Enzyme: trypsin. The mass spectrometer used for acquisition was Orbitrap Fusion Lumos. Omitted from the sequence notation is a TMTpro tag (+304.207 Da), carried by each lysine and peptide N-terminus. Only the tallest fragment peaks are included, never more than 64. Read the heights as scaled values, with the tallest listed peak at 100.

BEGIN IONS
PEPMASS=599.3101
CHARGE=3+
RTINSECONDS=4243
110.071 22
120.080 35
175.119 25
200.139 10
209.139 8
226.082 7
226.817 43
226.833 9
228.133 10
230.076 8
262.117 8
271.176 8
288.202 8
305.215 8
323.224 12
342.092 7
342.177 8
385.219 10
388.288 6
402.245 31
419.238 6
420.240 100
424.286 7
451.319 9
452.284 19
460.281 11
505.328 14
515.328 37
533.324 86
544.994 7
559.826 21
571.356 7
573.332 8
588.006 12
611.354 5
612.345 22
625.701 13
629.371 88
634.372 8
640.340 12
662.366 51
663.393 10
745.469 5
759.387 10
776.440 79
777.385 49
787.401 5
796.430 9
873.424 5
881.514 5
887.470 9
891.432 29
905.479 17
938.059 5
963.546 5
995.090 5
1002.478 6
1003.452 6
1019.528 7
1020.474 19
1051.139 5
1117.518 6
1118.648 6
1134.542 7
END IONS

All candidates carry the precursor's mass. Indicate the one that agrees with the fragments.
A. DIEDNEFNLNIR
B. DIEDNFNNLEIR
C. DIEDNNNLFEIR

A, which is DIEDNEFNLNIR. How many b and y ions does each candidate match? 14 for A, 10 for B and 10 for C.

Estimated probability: 99%
Labelled peaks: 175.12 (y1+ +R), 288.20 (y2+ +I), 402.25 (y3+ +N), 515.33 (y4+ +L), 629.37 (y5+ +N), 776.44 (y6+ +F), 905.48 (y7+ +E), 1019.53 (y8+ +N), 1134.54 (y9+ +D), 420.24 (b1+ +D), 533.32 (b2+ +I), 662.37 (b3+ +E), 891.43 (b5+ +DN), 1020.47 (b6+ +E), 271.18 (y2-NH3+), 385.22 (y3-NH3+), 612.35 (y5-NH3+), 887.47 (y7-H2O+), 1117.52 (y9-NH3+), 759.39 (b4-H2O+), 873.42 (b5-H2O+), 1003.45 (b6-NH3+), 505.33 (a2+), 634.37 (a3+), 200.14 (int NL-CO), 228.13 (int NL), 230.08 (int DN), 262.12 (int FN), 342.18 (int NLN), 120.08 (F immonium), 305.22 (whole tag)